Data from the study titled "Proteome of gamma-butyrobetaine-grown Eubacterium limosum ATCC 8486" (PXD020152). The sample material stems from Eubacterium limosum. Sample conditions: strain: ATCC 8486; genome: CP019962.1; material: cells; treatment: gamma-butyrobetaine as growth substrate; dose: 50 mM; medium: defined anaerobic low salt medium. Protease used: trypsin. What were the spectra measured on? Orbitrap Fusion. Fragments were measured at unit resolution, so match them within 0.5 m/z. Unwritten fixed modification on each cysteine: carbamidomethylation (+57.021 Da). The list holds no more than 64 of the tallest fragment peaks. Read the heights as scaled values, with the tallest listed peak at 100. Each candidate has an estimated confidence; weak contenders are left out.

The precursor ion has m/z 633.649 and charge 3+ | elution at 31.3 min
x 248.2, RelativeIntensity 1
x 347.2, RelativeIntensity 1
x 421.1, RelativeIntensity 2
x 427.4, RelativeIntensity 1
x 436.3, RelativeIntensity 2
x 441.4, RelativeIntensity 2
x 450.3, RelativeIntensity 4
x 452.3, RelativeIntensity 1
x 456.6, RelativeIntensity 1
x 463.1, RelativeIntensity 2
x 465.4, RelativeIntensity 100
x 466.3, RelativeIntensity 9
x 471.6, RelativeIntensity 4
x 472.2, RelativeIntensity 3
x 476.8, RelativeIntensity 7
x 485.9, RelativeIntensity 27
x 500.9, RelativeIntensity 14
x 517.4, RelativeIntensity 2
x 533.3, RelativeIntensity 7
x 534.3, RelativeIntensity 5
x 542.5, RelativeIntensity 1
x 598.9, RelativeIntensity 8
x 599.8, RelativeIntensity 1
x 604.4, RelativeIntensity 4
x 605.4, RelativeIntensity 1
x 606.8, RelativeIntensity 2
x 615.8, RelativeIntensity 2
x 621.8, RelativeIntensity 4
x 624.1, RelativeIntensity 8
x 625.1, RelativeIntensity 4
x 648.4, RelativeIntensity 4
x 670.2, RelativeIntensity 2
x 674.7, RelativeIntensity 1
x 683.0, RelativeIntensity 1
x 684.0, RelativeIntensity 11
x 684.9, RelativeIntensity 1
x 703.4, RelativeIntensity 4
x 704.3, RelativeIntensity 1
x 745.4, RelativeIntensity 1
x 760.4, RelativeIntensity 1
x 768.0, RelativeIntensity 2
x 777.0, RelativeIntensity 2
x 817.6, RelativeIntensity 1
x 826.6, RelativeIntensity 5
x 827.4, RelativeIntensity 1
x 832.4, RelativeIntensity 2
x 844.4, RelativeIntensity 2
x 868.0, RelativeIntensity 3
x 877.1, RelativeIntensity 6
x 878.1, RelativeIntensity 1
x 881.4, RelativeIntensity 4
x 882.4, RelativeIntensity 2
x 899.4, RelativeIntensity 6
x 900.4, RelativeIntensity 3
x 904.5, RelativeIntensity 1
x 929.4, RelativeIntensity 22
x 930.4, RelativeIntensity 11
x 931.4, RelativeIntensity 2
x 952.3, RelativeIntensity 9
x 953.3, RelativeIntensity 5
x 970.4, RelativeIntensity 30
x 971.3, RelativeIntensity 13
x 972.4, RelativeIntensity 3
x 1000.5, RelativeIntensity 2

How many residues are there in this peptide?
17 amino acid residues.

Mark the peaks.
| m/z | ion |
|---|---|
| 533.3 | y(4) |
| 604.4 | y(5) |
| 703.4 | y(6) |
| 929.4 | y(8) |
| 465.4 | y(8)^2+ |
| 500.9 | y(9)^2+ |
| 899.4 | b(8) |
| 450.3 | b(8)^2+ |
| 970.4 | b(9) |
| 485.9 | b(9)^2+ |
| 598.9 | b(11)^2+ |
| 648.4 | b(12)^2+ |
| 684.0 | b(13)^2+ |
| 826.6 | b(15)^2+ |
| 881.4 | b(8)-H2O |
| 952.3 | b(9)-H2O |
| 476.8 | b(9)-H2O^2+ |
| 868.0 | b(16)-H2O^2+ |
| 605.4 | y(5) M+1 |
| 704.3 | y(6) M+1 |
| 882.4 | b(8)-H2O M+1 |
| 900.4 | b(8) M+1 |
| 930.4 | y(8) M+1 |
| 953.3 | b(9)-H2O M+1 |
| 971.3 | b(9) M+1 |

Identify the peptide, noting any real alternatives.
EAEHVEGFAPEVAWVTK
Match confidence: 99%

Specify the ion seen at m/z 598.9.
Identity of m/z 598.9: b(11)^2+ - the first 11 residues (EAEHVEGFAPE), charge 2+.

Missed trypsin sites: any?
Count: 0.

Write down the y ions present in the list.
y4, y5, y6, y8 and y9.

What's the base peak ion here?
The identity of the m/z 465.4 peak is y(8)^2+: the last 8 residues (PEVAWVTK), charge 2+.